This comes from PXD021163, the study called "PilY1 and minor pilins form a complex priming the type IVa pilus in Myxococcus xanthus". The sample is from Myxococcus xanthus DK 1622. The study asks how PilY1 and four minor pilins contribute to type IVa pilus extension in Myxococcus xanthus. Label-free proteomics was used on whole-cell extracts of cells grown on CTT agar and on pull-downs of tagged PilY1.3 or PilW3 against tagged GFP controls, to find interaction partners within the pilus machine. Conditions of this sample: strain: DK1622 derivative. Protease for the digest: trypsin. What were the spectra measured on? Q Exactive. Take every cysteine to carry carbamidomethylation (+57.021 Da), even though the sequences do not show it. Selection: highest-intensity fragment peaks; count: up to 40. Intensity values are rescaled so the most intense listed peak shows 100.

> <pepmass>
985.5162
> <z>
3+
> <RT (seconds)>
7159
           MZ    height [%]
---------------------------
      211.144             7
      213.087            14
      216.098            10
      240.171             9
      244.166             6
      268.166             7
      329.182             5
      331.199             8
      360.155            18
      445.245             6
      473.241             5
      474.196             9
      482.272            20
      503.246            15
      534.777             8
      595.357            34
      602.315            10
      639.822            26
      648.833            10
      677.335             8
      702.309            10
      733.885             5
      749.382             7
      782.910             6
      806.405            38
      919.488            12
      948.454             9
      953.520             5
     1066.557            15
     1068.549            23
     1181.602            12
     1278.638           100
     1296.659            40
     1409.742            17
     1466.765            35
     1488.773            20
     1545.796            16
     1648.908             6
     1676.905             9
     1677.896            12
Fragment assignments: 244.166 -> y2 +PK; 331.199 -> y3 +S; 503.246 -> y5 +GD; 602.315 -> y6 +V; 749.382 -> y7 +F; 806.405 -> y8 +G; 919.488 -> y9 +I; 1066.557 -> y10 +F; 1278.638 -> y12 +PD; 639.822 -> y12++; 1488.773 -> y14 +PI; 1545.796 -> y15 +G; 482.272 -> b4; 595.357 -> b5 +I; 953.520 -> b8 +PNF; 1068.549 -> b9 +D; 534.777 -> b9++; 1296.659 -> b11 +LD; 648.833 -> b11++; 1409.742 -> b12 +L; 1466.765 -> b13 +G; 733.885 -> b13++; 1676.905 -> b15 +PI; 1648.908 -> a15; 211.144 -> int(PI); 213.087 -> int(PD); 268.166 -> int(LGP); 360.155 -> int(PDF); 473.241 -> int(IPDF); 474.196 -> int(PNFD); 677.335 -> int(PDFIGF); 702.309 -> int(PNFDLD); 1677.896 -> b15 M+1
Best match: RPIDIPNFDLDLGPIPDFIGFVGDSPK, 99%
Chemical formula: C138H208N32O40
Calculated monoisotopic mass: 2953.5226 Da
Share of listed intensity explained: 91%
Cleavages seen: 16 of 26
Source protein: Uncharacterized protein (MXAN_6451, Q1CYE8)
Protein positions: 152-178
Protein's organism: Myxococcus xanthus
Observed mass: 2953.527 Da